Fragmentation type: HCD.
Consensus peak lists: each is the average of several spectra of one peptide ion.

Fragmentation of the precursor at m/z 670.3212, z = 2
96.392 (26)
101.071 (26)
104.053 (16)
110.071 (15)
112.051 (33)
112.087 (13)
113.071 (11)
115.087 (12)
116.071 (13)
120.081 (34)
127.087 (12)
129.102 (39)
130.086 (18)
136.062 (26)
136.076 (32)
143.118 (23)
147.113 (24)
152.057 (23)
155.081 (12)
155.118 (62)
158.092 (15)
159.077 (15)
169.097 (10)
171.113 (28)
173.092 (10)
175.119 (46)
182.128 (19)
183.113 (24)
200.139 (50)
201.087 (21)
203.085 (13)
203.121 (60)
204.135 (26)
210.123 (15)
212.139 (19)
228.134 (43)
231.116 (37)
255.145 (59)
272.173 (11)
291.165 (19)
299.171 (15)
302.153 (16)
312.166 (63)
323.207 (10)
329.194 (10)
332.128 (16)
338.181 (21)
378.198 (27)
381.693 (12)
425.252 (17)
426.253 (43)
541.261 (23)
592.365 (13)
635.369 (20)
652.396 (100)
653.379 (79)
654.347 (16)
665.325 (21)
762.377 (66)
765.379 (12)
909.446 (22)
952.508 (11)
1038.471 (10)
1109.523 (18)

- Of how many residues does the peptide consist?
  The peptide has 11 residues.

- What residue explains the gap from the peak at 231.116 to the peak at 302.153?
  It works out to 71.037, which fits alanine (A) (residue mass 71.037).

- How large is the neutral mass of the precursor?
  Take the m/z, subtract 1.00728, multiply what remains by 2, and you get 1338.628 Da.

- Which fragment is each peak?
  175.119 → y1+ +R
338.181 → y2+ +Y
665.325 → y5+ +PTE
762.377 → y6+ +P
381.693 → y6++
909.446 → y7+ +F
1109.523 → y9+ +AE
231.116 → b2+ +VM
302.153 → b3+ +A
158.092 → y1-NH3+
203.121 → a2+
332.128 → internal-MAE
104.053 → imm M
112.087 → imm R-NH3
120.081 → imm F
136.076 → imm Y

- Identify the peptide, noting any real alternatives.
  VMAEFPPTEYR (confident)

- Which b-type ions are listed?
  b2 and b3.

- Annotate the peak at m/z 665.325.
  Peak m/z 665.325 -> y5+: the last 5 residues (PTEYR), charge 1+.

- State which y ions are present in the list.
  y1, y2, y5, y6, y7 and y9.